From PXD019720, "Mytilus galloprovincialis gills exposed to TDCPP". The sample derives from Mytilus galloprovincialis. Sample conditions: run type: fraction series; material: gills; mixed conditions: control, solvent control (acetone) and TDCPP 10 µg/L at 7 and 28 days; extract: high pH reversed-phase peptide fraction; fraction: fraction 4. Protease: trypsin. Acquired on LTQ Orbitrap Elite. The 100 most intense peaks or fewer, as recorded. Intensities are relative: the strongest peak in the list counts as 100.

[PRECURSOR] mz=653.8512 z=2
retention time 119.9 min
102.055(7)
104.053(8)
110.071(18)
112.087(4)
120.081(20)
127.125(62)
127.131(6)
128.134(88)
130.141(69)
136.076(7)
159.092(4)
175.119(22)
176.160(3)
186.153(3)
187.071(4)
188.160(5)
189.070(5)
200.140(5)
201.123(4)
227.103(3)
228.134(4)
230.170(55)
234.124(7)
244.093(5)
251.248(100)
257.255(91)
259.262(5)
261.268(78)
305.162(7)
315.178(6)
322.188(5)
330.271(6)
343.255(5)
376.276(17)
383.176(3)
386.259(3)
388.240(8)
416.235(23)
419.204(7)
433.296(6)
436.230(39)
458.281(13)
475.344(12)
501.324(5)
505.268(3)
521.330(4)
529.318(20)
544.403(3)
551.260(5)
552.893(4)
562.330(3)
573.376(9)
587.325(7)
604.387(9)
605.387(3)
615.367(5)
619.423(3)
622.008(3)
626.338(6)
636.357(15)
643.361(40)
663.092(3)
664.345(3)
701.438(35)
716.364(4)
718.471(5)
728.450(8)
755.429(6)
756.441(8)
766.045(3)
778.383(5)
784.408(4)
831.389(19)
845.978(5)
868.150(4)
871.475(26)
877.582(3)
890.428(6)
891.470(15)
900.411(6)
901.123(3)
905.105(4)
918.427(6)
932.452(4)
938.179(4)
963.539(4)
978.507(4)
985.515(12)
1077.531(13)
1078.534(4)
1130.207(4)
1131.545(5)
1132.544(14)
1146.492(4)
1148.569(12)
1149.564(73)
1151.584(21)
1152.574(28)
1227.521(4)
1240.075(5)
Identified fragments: [(175.119, "y1+ +R"), (322.188, "y2+ +F"), (436.230, "y3+ +N"), (551.260, "y4+ +D"), (664.345, "y5+ +L"), (778.383, "y6+ +N"), (891.470, "y7+ +I"), (416.235, "b2+ +(tmt)-GE"), (529.318, "b3+ +I"), (643.361, "b4+ +N"), (756.441, "b5+ +L"), (871.475, "b6+ +D"), (985.515, "b7+ +N"), (305.162, "y2-NH3+"), (419.204, "y3-NH3+"), (626.338, "b4-NH3+"), (388.240, "a2+"), (501.324, "a3+"), (615.367, "a4+"), (728.450, "a5+"), (102.055, "immonium E"), (112.087, "immonium R-NH3"), (120.081, "immonium F"), (230.170, "tag ion"), (127.125, "reporter"), (127.131, "reporter"), (128.134, "reporter"), (130.141, "reporter")]
Possible peptides:
  (tmt)-GEINLDNFR (0.99)
Modifications: a TMT 6/10/11-plex tag on the N-terminus; Formula: C54[13C]4H92N15[15N]O18; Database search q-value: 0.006; Source protein: Transporter (MGAL_10B032290, A0A8B6HIQ2); Species: Mytilus galloprovincialis; Specificity: one end was not made by the enzyme